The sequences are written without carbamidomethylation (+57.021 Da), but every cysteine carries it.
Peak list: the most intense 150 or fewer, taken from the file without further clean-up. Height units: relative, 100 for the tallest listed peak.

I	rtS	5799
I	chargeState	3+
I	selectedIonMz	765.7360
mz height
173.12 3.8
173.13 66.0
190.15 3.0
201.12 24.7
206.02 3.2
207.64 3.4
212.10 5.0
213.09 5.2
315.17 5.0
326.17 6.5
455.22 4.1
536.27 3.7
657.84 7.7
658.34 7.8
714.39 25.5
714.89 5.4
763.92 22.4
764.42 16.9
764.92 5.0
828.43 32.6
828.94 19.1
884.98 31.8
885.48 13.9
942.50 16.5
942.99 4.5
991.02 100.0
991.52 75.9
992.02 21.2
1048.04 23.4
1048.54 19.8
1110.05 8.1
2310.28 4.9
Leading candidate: SLNPDLEVIAPVREWQWSR
Assignment confidence: very likely, 90%
Calculated mass: 2294.1808 Da
Share of listed intensity explained: 94%
Bonds covered: 8 of 18
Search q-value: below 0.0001
From protein: Argininosuccinate synthase (argG, O34347)
Organism: Bacillus subtilis
Measured neutral mass: 2294.186 Da
Peak assignments: 991.02: y16++; 991.52: y16++ M+1; 173.13: a2+; 828.43: y13++; 884.98: y14++; 714.39: y11++; 201.12: b2+; 1048.04: y17++; 763.92: y12++; 992.02: y16++ M+2; 1048.54: y17++ M+1; 828.94: y13++ M+1; 764.42: y12++ M+1; 942.50: y15++; 885.48: y14++ M+1; 658.34: y10++ M+1; 657.84: y10++; 326.17: int. PDL; 714.89: y11++ M+1; 213.09: int. PD; 315.17: b3+; 764.92: y12++ M+2; 212.10: int. NP; 455.22: int. PDLE

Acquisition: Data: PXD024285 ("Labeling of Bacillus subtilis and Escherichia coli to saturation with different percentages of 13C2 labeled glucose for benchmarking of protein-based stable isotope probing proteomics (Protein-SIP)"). Species in the dataset: Escherichia coli and Bacillus subtilis subsp. subtilis 6051-HGW. Protein cleavage by trypsin. Data were collected with HCD fragmentation on Q Exactive Plus.